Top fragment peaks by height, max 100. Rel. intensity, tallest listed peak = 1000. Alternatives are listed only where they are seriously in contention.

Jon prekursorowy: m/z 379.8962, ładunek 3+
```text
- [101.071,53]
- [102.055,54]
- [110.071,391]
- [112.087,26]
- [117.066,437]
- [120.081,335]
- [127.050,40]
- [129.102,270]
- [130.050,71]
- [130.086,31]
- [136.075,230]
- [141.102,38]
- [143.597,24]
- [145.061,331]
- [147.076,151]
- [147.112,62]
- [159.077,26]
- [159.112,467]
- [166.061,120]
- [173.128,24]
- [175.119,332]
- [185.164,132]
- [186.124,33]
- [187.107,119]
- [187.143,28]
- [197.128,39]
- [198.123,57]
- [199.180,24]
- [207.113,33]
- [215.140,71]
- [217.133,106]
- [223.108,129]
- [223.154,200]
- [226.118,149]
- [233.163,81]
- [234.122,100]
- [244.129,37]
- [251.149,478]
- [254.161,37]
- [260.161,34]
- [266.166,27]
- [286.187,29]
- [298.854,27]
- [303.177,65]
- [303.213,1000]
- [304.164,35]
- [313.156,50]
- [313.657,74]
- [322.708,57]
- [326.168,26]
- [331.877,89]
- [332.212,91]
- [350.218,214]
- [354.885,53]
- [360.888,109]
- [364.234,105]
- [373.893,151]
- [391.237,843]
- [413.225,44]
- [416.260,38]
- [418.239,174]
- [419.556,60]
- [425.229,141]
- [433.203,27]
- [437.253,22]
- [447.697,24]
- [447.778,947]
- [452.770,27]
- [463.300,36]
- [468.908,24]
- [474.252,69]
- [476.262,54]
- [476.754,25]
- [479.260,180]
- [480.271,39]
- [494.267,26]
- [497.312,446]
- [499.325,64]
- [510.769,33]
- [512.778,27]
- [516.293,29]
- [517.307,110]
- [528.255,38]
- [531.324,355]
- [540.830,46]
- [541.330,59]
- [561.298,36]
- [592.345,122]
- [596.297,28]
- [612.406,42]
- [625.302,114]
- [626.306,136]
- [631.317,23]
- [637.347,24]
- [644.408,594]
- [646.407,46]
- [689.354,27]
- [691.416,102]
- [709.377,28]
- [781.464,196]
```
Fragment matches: 303.213 y2+; 447.778 y7++; 391.237 y6++; 644.408 y5+; 251.149 internal LH; 159.112 internal SV-CO; 497.312 y8++; 117.066 a2+; 110.071 Imm-H; 531.324 y4+; 175.119 y1+; 145.061 b2+; 350.218 internal VLH; 223.154 internal LH-CO; 781.464 y6+; 479.260 internal HILD; 418.239 y3+; 373.893 parent-H2O+++; 226.118 b3-H2O+; 187.107 internal SV; 360.888 y9+++; 364.234 internal LHI; 332.212 y8+++ isotope; 331.877 y8+++; 541.330 y9++ isotope; 322.708 y5++; 476.262 b5-H2O+; 540.830 y9++; 127.050 b2-H2O+; 244.129 b3+; 463.300 internal VLHI; 286.187 y2-NH3+; 298.854 y7+++; 266.166 y4++; 494.267 b5+; 112.087 Imm-R-NH3; 143.597 y2-NH3++; 437.253 internal SVLH
Candidates, best first:
#1 GSVLHILDKR, high, 99%
Mods: none; Mass error: +0.2 ppm; Cleavages seen: 9 of 9; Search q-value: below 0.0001; Residues whose order the peaks leave open: none

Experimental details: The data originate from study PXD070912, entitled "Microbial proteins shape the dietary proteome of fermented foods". Enzymatic digestion was performed using trypsin. Data were collected with HCD fragmentation on Orbitrap Exploris 480.